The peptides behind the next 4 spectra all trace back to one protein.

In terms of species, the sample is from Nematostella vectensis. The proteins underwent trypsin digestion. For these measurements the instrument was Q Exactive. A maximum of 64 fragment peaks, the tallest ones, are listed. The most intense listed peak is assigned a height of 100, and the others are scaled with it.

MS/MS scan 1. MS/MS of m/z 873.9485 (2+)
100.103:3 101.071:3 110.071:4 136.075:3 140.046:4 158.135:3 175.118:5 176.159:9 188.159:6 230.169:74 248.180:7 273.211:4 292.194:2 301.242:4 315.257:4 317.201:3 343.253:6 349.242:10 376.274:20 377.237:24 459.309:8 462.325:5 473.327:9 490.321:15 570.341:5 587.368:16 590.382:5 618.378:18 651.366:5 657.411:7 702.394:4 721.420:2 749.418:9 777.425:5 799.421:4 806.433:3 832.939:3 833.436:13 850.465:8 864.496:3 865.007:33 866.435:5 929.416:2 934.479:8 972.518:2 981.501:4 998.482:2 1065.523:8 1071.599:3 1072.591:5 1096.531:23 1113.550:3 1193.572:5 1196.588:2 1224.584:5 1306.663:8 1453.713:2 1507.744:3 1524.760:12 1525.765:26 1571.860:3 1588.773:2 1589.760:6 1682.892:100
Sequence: [TMT6plex]-FLQMTMDQM[Oxidation]K[TMT6plex]
How sure: 0.99
Other contenders: -
Ions assigned:
100.103 3 none
101.071 3 immonium Q
110.071 4 none
136.075 3 none
140.046 4 none
158.135 3 none
175.118 5 none
176.159 9 none
188.159 6 none
230.169 74 cleaved tag
248.180 7 none
273.211 4 none
292.194 2 none
301.242 4 none
315.257 4 none
317.201 3 none
343.253 6 none
349.242 10 a_1
376.274 20 y_1
377.237 24 b_1
459.309 8 y_2-CH4SO
462.325 5 a_2
473.327 9 none
490.321 15 b_2
570.341 5 none
587.368 16 y_3-CH4SO
590.382 5 a_3
618.378 18 b_3
651.366 5 y_3
657.411 7 none
702.394 4 y_4-CH4SO
721.420 2 a_4
749.418 9 b_4
777.425 5 none
799.421 4 none
806.433 3 none
832.939 3 none
833.436 13 b_5-NH3
850.465 8 b_5
864.496 3 none
865.007 33 none
866.435 5 none
929.416 2 none
934.479 8 y_6-CH4SO
972.518 2 none
981.501 4 b_6
998.482 2 y_6
1065.523 8 y_7-CH4SO
1071.599 3 none
1072.591 5 none
1096.531 23 b_7
1113.550 3 none
1193.572 5 y_8-CH4SO
1196.588 2 a_8
1224.584 5 b_8
1306.663 8 y_9-CH4SO
1453.713 2 none
1507.744 3 none
1524.760 12 none
1525.765 26 none
1571.860 3 none
1588.773 2 none
1589.760 6 none
1682.892 100 none

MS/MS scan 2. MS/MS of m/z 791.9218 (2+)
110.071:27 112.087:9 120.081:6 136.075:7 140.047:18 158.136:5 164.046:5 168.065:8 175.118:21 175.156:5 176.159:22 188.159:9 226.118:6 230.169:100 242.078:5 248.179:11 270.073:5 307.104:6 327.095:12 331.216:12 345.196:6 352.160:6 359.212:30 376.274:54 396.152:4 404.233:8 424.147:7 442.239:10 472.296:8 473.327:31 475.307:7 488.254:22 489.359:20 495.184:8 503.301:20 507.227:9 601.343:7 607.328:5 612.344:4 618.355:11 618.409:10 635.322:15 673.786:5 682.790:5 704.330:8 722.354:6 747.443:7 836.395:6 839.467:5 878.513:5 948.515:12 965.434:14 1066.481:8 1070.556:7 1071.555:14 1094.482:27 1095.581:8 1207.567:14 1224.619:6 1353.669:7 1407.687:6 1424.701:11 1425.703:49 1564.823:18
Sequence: [TMT6plex]-EEFSNEEIK[TMT6plex]
How sure: 0.99
Other contenders: -
Ions assigned:
110.071 27 none
112.087 9 none
120.081 6 immonium F
136.075 7 none
140.047 18 none
158.136 5 none
164.046 5 none
168.065 8 none
175.118 21 none
175.156 5 none
176.159 22 none
188.159 9 none
226.118 6 none
230.169 100 cleaved tag
242.078 5 none
248.179 11 none
270.073 5 none
307.104 6 none
327.095 12 none
331.216 12 a_1
345.196 6 none
352.160 6 none
359.212 30 b_1
376.274 54 y_1
396.152 4 none
404.233 8 none
424.147 7 none
442.239 10 none
472.296 8 none
473.327 31 none
475.307 7 none
488.254 22 b_2
489.359 20 y_2
495.184 8 none
503.301 20 none
507.227 9 none
601.343 7 none
607.328 5 a_3
612.344 4 none
618.355 11 none
618.409 10 none
635.322 15 b_3
673.786 5 none
682.790 5 none
704.330 8 none
722.354 6 b_4
747.443 7 y_4
836.395 6 b_5
839.467 5 none
878.513 5 none
948.515 12 y_6
965.434 14 b_6
1066.481 8 a_7
1070.556 7 none
1071.555 14 none
1094.482 27 b_7
1095.581 8 y_7
1207.567 14 b_8
1224.619 6 y_8
1353.669 7 none
1407.687 6 none
1424.701 11 none
1425.703 49 none
1564.823 18 none

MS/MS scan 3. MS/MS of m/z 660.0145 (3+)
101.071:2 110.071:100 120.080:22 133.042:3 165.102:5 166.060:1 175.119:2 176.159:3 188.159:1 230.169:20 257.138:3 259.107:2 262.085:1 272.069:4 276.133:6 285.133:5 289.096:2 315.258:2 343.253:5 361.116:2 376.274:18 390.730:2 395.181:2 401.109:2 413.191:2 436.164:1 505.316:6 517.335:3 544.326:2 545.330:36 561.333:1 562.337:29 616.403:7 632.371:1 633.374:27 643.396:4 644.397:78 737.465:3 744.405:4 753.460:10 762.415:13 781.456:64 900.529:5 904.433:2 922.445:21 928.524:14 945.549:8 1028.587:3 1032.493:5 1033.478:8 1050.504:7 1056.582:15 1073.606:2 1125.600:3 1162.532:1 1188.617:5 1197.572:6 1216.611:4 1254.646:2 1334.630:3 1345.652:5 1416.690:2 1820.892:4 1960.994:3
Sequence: [TMT6plex]-LMAVHFQC[Carbamidomethyl]EAGEK[TMT6plex]
How sure: 0.99
Other contenders: -
Ions assigned:
101.071 2 immonium Q
110.071 100 immonium H
120.080 22 immonium F
133.042 3 immonium C(cam)
165.102 5 none
166.060 1 none
175.119 2 none
176.159 3 none
188.159 1 none
230.169 20 cleaved tag
257.138 3 int. HF-CO
259.107 2 none
262.085 1 none
272.069 4 none
276.133 6 int. FQ
285.133 5 int. HF
289.096 2 int. QC[Carbamidomethyl]
315.258 2 a_1
343.253 5 b_1
361.116 2 int. C[Carbamidomethyl]EA
376.274 18 y_1
390.730 2 none
395.181 2 none
401.109 2 none
413.191 2 int. HFQ
436.164 1 int. FQC[Carbamidomethyl]
505.316 6 y_2
517.335 3 a_3
544.326 2 y_3-H2O
545.330 36 b_3
561.333 1 none
562.337 29 y_3
616.403 7 a_4
632.371 1 none
633.374 27 y_4
643.396 4 none
644.397 78 b_4
737.465 3 none
744.405 4 y_5-H2O
753.460 10 a_5
762.415 13 y_5
781.456 64 b_5
900.529 5 a_6
904.433 2 y_6-H2O
922.445 21 y_6
928.524 14 b_6
945.549 8 none
1028.587 3 a_7
1032.493 5 y_7-H2O
1033.478 8 y_7-NH3
1050.504 7 y_7
1056.582 15 b_7
1073.606 2 none
1125.600 3 none
1162.532 1 none
1188.617 5 a_8
1197.572 6 y_8
1216.611 4 b_8
1254.646 2 none
1334.630 3 y_9
1345.652 5 b_9
1416.690 2 b_10
1820.892 4 none
1960.994 3 none

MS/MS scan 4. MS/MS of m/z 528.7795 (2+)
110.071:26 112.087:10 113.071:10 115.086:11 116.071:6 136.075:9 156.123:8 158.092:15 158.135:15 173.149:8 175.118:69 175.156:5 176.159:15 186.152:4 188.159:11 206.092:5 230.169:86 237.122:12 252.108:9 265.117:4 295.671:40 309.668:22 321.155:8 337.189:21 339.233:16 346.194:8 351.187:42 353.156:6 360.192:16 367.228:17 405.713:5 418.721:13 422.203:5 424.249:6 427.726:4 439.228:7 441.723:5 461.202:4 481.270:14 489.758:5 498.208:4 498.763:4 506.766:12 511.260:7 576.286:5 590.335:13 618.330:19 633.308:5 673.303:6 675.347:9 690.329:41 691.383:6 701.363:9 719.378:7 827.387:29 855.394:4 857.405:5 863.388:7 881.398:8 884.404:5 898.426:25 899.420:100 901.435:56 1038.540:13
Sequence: [TMT6plex]-HGGHTYR
How sure: 0.99
Other contenders: -
Ions assigned:
110.071 26 immonium H
112.087 10 immonium R-NH3
113.071 10 none
115.086 11 none
116.071 6 none
136.075 9 immonium Y
156.123 8 none
158.092 15 y_1-NH3
158.135 15 none
173.149 8 none
175.118 69 y_1
175.156 5 none
176.159 15 none
186.152 4 none
188.159 11 none
206.092 5 none
230.169 86 cleaved tag
237.122 12 none
252.108 9 int. GGH
265.117 4 none
295.671 40 none
309.668 22 b_4(2+)
321.155 8 y_2-NH3
337.189 21 none
339.233 16 a_1
346.194 8 none
351.187 42 b_5-H2O(2+)
353.156 6 int. GGHT
360.192 16 b_5(2+)
367.228 17 b_1
405.713 5 none
418.721 13 none
422.203 5 y_3-NH3
424.249 6 b_2
427.726 4 none
439.228 7 y_3
441.723 5 b_6(2+)
461.202 4 none
481.270 14 b_3
489.758 5 none
498.208 4 none
498.763 4 none
506.766 12 none
511.260 7 none
576.286 5 y_4
590.335 13 a_4
618.330 19 b_4
633.308 5 y_5
673.303 6 y_6-NH3
675.347 9 none
690.329 41 y_6
691.383 6 a_5
701.363 9 b_5-H2O
719.378 7 b_5
827.387 29 none
855.394 4 none
857.405 5 none
863.388 7 none
881.398 8 none
884.404 5 none
898.426 25 none
899.420 100 none
901.435 56 none
1038.540 13 none

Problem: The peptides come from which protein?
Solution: glutamyl aminopeptidase (NEMVEDRAFT_v1g207110, A7S5H5).

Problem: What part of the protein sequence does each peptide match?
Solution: EEFSNEEIK (122-130), HGGHTYR (457-463), LMAVHFQCEAGEK (495-507), FLQMTMDQMK (585-594).

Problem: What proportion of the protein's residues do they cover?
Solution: 39 of its 678 residues (6%).